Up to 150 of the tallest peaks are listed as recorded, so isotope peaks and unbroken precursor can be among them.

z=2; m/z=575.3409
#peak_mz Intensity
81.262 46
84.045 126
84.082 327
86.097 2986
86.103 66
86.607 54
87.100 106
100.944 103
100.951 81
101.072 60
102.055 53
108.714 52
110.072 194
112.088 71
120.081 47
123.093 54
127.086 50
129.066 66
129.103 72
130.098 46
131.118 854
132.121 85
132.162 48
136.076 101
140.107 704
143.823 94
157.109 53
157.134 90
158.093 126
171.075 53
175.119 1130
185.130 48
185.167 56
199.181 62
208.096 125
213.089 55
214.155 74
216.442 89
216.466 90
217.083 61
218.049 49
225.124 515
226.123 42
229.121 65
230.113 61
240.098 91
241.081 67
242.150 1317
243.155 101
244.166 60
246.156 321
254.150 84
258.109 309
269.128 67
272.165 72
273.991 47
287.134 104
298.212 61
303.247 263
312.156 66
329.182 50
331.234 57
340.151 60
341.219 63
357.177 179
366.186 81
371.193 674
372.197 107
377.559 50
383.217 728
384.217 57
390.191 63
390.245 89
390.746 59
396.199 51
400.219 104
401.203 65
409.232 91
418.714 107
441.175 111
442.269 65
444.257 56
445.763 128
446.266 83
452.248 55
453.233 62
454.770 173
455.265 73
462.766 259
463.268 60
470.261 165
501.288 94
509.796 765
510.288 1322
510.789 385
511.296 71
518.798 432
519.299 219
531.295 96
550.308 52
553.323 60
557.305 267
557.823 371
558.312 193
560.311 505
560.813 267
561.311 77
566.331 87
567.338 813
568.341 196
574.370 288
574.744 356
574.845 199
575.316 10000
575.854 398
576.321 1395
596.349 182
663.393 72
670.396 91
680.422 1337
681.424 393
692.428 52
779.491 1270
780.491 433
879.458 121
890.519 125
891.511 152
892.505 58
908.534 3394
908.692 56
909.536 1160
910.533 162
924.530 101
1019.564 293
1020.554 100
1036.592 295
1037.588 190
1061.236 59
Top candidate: IQEVLK[Propionyl]HAR (90%)
Modifications: propionylation on K6; Formula: C51H88N16O14; Mass error: +0.6 ppm; Matched intensity: 53%; Protein match: Large ribosomal subunit protein bL20m (MRPL20, Q9BYC9); Neutral mass: 1148.667 Da; Residues whose order the peaks leave open: none
Peak identities: 175.119 (y1), 246.156 (y2), 383.217 (y3), 567.338 (y4), 680.422 (y5), 779.491 (y6), 390.245 (y6^2+), 908.534 (y7), 454.770 (y7^2+), 1036.592 (y8), 518.798 (y8^2+), 242.150 (b2), 371.193 (b3), 470.261 (b4), 157.109 (y1-18), 158.093 (y1-17), 366.186 (y3-17), 550.308 (y4-17), 663.393 (y5-17), 890.519 (y7-18), 891.511 (y7-17), 445.763 (y7-18^2+), 1019.564 (y8-17), 509.796 (y8-18^2+), 510.288 (y8-17^2+), 225.124 (b2-17), 452.248 (b4-18), 453.233 (b4-17), 444.257 (b7-17^2+), 214.155 (a2), 442.269 (a4), 566.331 (prec-18^2+), 229.121 (int EV), 230.113 (int QE-28), 240.098 (int QE-18), 258.109 (int QE), 298.212 (int LK[Propionyl]), 357.177 (int QEV), 84.045 (imm(E-18)), 86.097 (imm(L/I)), 101.072 (imm(Q)), 102.055 (imm(E)), 110.072 (imm(H)), 112.088 (imm(R-17)), 87.100 (imm(L/I) M+1), 243.155 (b2 M+1), 372.197 (b3 M+1), 384.217 (y3 M+1), 390.746 (y6^2+ M+1), 446.266 (y7-18^2+ M+1), 510.789 (y8-17^2+ M+1), 511.296 (y8-17^2+ M+2), 519.299 (y8^2+ M+1), 568.341 (y4 M+1), 681.424 (y5 M+1), 780.491 (y6 M+1), 909.536 (y7 M+1), 910.533 (y7 M+2), 1037.588 (y8 M+1)

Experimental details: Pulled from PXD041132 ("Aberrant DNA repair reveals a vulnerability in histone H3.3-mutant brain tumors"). Derived from Homo sapiens. Recorded for this sample: strain: U2OS; material: cells (histone gel bands from total extract). Enzymatic digestion was performed using trypsin. Measured on Q Exactive HF (HCD).